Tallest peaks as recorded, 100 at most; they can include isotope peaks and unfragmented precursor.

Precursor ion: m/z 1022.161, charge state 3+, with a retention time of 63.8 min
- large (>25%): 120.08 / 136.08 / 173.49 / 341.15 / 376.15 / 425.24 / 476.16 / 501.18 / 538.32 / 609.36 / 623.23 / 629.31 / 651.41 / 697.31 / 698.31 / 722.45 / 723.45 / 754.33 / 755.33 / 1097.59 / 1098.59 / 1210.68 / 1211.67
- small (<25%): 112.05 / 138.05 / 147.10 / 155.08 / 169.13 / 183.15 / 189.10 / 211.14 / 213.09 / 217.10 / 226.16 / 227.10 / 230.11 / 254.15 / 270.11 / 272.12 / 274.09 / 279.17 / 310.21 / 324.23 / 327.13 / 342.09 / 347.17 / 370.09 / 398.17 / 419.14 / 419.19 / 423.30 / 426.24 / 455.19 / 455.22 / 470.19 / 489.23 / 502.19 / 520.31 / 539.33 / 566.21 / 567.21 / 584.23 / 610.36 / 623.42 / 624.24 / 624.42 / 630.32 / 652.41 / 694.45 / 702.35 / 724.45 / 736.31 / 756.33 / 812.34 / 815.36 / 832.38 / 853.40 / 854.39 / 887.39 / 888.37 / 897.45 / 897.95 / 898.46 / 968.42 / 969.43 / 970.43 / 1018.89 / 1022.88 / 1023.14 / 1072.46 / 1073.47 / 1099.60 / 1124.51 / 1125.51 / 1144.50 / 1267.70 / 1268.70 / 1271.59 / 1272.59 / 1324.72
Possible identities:
- LPIVDIAPYDIGGPDQEFGVDVGPVC[+119.0041]FL 90%
PTMs: cysteinylation on C26; Theoretical neutral mass: 3063.4609 Da; Share of listed intensity explained: 69%; Backbone bonds with an ion: 18 of 27; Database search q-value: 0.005; Organism: Homo sapiens; Residues whose order the peaks leave open: L1-P2, P8-D10, P14-E17, G19-V20, P24-V25, F27-L28
Peaks accounted for: 279.17 (y_2), 501.18 (y_3), 697.31 (y_5), 754.33 (y_6), 853.40 (y_7), 968.42 (y_8), 1124.51 (y_10), 1271.59 (y_11), 211.14 (b_2), 324.23 (b_3), 423.30 (b_4), 538.32 (b_5), 651.41 (b_6), 722.45 (b_7), 1097.59 (b_10), 1210.68 (b_11), 1267.70 (b_12), 1324.72 (b_13), 520.31 (b_5-H2O), 183.15 (a_2), 623.42 (a_6), 694.45 (a_7), 254.15 (VGP internal), 270.11 (GPD internal), 272.12 (GVD internal), 310.21 (PIV internal), 327.13 (GGPD internal), 341.15 (PDQ internal), 376.15 (PYD internal), 398.17 (GPDQ internal), 419.14 (PVC[+119.0041] internal), 419.19 (FGVD internal), 425.24 (PIVD internal), 470.19 (PDQE internal), 476.16 (GPVC[+119.0041] internal), 489.23 (PYDI internal), 566.21 (PVC[+119.0041]F internal), 609.36 (PIVDIA internal), 120.08 (imm. F), 136.08 (imm. Y), 426.24 (PIVD internal M+1), 502.19 (y_3 M+1), 539.33 (b_5 M+1), 610.36 (PIVDIA internal M+1), 624.42 (a_6 M+1), 652.41 (b_6 M+1), 698.31 (y_5 M+1), 723.45 (b_7 M+1), 724.45 (b_7 M+2), 755.33 (y_6 M+1), 756.33 (y_6 M+2), 854.39 (y_7 M+1), 969.43 (y_8 M+1), 970.43 (y_8 M+2), 1098.59 (b_10 M+1), 1099.60 (b_10 M+2), 1125.51 (y_10 M+1), 1211.67 (b_11 M+1), 1268.70 (b_12 M+1), 1272.59 (y_11 M+1)

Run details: Sample: Homo sapiens. Sample conditions: strain: SH-SY5Y; material: conditioned culture medium (secretome); genotype: wild type; medium: serum-free RPMI. Protease used: trypsin. Which instrument and fragmentation? Orbitrap Fusion and HCD.